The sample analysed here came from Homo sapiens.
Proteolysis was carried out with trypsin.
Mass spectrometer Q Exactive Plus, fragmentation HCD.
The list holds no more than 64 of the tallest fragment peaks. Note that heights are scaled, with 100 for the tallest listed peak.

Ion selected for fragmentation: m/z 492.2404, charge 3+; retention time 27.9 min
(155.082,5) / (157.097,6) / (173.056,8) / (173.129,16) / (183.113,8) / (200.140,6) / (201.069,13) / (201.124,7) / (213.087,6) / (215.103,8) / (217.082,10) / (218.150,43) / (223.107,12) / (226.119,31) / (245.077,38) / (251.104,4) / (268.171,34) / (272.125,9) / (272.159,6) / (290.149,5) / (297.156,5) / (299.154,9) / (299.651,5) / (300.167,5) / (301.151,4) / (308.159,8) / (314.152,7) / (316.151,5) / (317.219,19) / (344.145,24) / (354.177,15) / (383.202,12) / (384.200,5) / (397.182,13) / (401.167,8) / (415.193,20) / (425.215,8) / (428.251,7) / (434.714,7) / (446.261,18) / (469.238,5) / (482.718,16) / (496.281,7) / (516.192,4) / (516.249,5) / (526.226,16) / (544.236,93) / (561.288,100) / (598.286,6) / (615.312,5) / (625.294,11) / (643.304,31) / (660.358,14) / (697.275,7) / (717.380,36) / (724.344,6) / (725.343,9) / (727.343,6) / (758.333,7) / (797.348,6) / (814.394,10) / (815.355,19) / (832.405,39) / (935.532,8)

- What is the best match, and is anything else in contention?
  K[GG]GDEVDGVDEVAK [firm]

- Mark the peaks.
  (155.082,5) unassigned / (157.097,6) GV internal / (173.056,8) GD internal / (173.129,16) unassigned / (183.113,8) unassigned / (200.140,6) y2-H2O / (201.069,13) unassigned / (201.124,7) y2-NH3 / (213.087,6) unassigned / (215.103,8) VD internal / (217.082,10) DE-CO internal / (218.150,43) y2 / (223.107,12) unassigned / (226.119,31) unassigned / (245.077,38) DE internal / (251.104,4) unassigned / (268.171,34) unassigned / (272.125,9) VDG internal / (272.159,6) unassigned / (290.149,5) unassigned / (297.156,5) unassigned / (299.154,9) unassigned / (299.651,5) unassigned / (300.167,5) b2 / (301.151,4) unassigned / (308.159,8) unassigned / (314.152,7) unassigned / (316.151,5) unassigned / (317.219,19) y3 / (344.145,24) DEV internal / (354.177,15) y10^3 / (383.202,12) unassigned / (384.200,5) unassigned / (397.182,13) b3-H2O / (401.167,8) GDEV internal / (415.193,20) b3 / (425.215,8) unassigned / (428.251,7) y4-H2O / (434.714,7) unassigned / (446.261,18) y4 / (469.238,5) unassigned / (482.718,16) unassigned / (496.281,7) unassigned / (516.192,4) unassigned / (516.249,5) unassigned / (526.226,16) b4-H2O / (544.236,93) b4 / (561.288,100) y5 / (598.286,6) unassigned / (615.312,5) a5 / (625.294,11) b5-H2O / (643.304,31) b5 / (660.358,14) y6 / (697.275,7) unassigned / (717.380,36) y7 / (724.344,6) unassigned / (725.343,9) unassigned / (727.343,6) unassigned / (758.333,7) b6 / (797.348,6) b7-H2O / (814.394,10) y8-H2O / (815.355,19) b7 / (832.405,39) y8 / (935.532,8) unassigned